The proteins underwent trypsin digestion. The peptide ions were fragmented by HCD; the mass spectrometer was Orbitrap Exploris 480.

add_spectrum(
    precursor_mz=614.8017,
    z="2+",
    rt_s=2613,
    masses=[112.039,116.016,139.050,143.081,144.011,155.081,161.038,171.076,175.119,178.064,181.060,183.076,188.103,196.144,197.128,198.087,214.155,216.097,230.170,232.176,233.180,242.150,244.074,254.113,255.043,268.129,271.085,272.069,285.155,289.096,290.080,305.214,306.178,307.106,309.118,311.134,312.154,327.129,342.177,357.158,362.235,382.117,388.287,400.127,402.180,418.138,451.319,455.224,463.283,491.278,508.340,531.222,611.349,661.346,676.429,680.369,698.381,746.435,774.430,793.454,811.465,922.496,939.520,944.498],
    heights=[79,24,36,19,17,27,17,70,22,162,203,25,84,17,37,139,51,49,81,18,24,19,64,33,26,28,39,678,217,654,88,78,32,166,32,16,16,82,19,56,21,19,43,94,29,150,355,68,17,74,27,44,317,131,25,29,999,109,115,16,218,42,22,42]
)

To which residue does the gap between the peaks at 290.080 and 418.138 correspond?
The distance between the peaks is 128.058, which fits the residue mass of glutamine (Q), 128.059.

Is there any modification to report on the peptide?
Yes, it is modified: acetylation on the N-terminus, carbamidomethylation on C2, carbamidomethylation on C6 and a TMTpro tag on K7.

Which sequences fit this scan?
#1 [+42.0106]-SC[+57.0215]QISC[+57.0215]K[+304.2071]: 0.99

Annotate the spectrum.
{"214.16": "int QI-CO", "242.15": "int QI", "272.07": "b2-H2O", "289.10": "int C[+57.0215]Q", "290.08": "b2", "305.21": "tag ion", "400.13": "b3-H2O", "402.18": "int C[+57.0215]QI", "418.14": "b3", "451.32": "y1", "531.22": "b4", "611.35": "y2", "680.37": "y3-H2O", "698.38": "y3", "793.45": "y4-H2O", "811.47": "y4", "922.50": "y5-NH3", "939.52": "y5"}

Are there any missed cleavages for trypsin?
No.